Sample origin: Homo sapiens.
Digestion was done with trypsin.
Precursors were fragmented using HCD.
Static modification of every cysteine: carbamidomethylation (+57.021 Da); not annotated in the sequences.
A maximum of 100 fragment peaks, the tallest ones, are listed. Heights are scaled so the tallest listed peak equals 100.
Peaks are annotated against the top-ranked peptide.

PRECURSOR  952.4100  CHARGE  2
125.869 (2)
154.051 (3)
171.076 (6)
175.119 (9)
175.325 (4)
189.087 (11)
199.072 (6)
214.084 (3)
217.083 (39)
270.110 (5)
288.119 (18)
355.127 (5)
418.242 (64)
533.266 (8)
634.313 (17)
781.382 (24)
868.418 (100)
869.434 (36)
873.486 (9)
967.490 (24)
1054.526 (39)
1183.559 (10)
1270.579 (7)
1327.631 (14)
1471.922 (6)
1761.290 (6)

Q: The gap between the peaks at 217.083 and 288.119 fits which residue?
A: Difference 71.036, in line with alanine (A) (residue mass 71.037).

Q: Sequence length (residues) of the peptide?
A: Residue count: 19.

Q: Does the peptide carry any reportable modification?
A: The answer is no.

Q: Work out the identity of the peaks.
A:
* 175.119 = y1 +R
* 418.242 = y4 +GSV
* 533.266 = y5 +D
* 634.313 = y6 +T
* 781.382 = y7 +F
* 868.418 = y8 +S
* 967.490 = y9 +V
* 1054.526 = y10 +S
* 1183.559 = y11 +E
* 1270.579 = y12 +S
* 1327.631 = y13 +G
* 217.083 = b2 +SE
* 288.119 = b3 +A
* 199.072 = b2-H2O
* 270.110 = b3-H2O
* 189.087 = a2

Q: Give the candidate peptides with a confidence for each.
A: SEASDSGSESVSFTDGSVR (almost certain)

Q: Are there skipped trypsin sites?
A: No.

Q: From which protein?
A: YTH domain-containing protein 1 (YTHDC1, Q96MU7), residues 268 to 286.